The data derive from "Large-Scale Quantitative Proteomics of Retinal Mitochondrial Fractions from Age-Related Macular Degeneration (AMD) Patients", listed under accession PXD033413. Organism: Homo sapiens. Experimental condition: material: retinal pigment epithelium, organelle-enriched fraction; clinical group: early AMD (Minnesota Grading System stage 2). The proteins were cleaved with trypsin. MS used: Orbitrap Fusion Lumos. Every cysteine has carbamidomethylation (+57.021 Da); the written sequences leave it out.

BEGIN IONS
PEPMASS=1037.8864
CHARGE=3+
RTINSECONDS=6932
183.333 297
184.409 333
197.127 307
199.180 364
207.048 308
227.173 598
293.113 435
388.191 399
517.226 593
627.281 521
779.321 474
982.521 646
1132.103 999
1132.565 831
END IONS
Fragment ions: y9 (982.521), y20^2 (1132.103), b2 (227.173), a2 (199.180)
Candidates: {"IIMYSIQPQHSHLVIQQLLGHLDANSR": "weak, 60%"}
Neutral mass: 3110.637 Da